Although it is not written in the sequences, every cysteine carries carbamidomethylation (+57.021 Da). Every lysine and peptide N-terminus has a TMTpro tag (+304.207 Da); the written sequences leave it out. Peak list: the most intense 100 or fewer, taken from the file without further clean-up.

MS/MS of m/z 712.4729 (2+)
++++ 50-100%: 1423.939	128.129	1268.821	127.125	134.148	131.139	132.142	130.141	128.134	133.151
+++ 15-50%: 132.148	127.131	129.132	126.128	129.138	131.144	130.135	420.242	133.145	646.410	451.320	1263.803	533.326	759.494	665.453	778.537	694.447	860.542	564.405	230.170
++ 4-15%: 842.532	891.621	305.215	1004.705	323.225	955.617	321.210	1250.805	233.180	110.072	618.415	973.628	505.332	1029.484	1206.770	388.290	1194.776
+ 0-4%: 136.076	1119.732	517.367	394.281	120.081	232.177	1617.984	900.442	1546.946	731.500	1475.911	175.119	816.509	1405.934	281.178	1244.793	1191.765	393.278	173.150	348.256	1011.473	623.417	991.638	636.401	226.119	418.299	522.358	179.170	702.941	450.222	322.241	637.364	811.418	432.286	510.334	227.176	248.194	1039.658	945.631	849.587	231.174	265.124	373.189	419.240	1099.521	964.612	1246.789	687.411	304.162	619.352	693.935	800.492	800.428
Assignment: DIILTLK (confident, 99%)
Mods: only the fixed ones | Chemical formula: C54[13C]14H120N10[15N]4O17 | Mass error: +0.4 ppm | Explained intensity: 82% | Bonds covered: 6 of 6 | Species: Python bivittatus | Neutral mass: 1422.931 Da | Residues whose order the peaks leave open: none
Explained peaks: 126.128 = reporter ion | 127.125 = reporter ion | 127.131 = reporter ion | 128.129 = reporter ion | 128.134 = reporter ion | 129.132 = reporter ion | 129.138 = reporter ion | 130.135 = reporter ion | 130.141 = reporter ion | 131.139 = reporter ion | 131.144 = reporter ion | 132.142 = reporter ion | 132.148 = reporter ion | 133.145 = reporter ion | 133.151 = reporter ion | 134.148 = reporter ion | 227.176 = internal II | 305.215 = intact tag | 420.242 = b1 | 451.320 = y1 | 505.332 = a2 | 533.326 = b2 | 564.405 = y2 | 618.415 = a3 | 646.410 = b3 | 665.453 = y3 | 731.500 = a4 | 759.494 = b4 | 778.537 = y4 | 842.532 = b5-18 | 860.542 = b5 | 891.621 = y5 | 945.631 = a6 | 955.617 = b6-18 | 973.628 = b6 | 1004.705 = y6 | 1423.939 = parent

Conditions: The sample was sourced from Python bivittatus. Experimental condition: material: heart ventricle tissue; mixed: pooled feeding timepoints (TMT multiplex). The proteins were cleaved with trypsin. Analysis was carried out on Q Exactive HF-X. Fragments with a clear isotope pattern were recalculated as singly charged ions.